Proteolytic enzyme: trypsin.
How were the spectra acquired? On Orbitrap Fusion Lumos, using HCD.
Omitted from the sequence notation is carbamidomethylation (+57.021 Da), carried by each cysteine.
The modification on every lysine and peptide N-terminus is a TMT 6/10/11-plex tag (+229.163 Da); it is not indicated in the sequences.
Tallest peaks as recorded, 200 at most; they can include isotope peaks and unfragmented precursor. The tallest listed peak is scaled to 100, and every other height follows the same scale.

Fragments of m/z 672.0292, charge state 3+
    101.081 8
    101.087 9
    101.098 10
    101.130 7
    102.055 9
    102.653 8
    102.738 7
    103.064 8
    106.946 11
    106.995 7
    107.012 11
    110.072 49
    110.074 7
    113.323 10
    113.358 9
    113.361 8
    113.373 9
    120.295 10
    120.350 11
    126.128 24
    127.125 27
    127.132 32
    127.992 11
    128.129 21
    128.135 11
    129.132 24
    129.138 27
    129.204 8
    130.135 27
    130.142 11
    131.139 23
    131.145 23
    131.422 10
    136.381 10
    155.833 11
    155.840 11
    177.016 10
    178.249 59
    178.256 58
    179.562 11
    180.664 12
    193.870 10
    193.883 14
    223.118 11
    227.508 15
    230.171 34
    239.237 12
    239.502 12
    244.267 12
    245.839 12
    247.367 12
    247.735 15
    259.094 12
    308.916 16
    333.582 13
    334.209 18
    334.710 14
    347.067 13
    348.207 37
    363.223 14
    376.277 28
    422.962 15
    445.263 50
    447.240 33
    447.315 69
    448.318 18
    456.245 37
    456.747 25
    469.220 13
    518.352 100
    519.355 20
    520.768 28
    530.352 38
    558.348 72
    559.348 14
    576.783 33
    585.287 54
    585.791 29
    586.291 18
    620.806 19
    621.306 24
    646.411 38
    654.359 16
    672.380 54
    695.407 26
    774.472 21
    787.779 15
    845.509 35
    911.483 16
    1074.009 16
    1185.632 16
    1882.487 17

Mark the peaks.
376.277 y1 | 447.315 y2 | 518.352 y3 | 646.411 y4 | 774.472 y5 | 845.509 y6 | 445.263 b2 | 558.348 b3 | 695.407 b4 | 348.207 b4^2+ | 911.483 b6 | 456.245 b6^2+ | 520.768 b7^2+ | 585.287 b8^2+ | 620.806 b9^2+ | 447.240 b6-18^2+ | 530.352 a3 | 259.094 int(EE) | 102.055 imm(E) | 110.072 imm(H) | 230.171 whole tag | 126.128 tag reporter | 127.125 tag reporter | 127.132 tag reporter | 128.129 tag reporter | 128.135 tag reporter | 129.132 tag reporter | 129.138 tag reporter | 130.135 tag reporter | 130.142 tag reporter | 131.139 tag reporter | 131.145 tag reporter | 448.318 y2 isotope | 456.747 b6^2+ isotope | 519.355 y3 isotope | 559.348 b3 isotope | 585.791 b8^2+ isotope | 586.291 b8^2+ 2nd isotope | 621.306 b9^2+ isotope

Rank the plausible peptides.
SQIHTDEEAQQAAK [99%]

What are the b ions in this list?
b2, b3, b4, b6, b7, b8 and b9.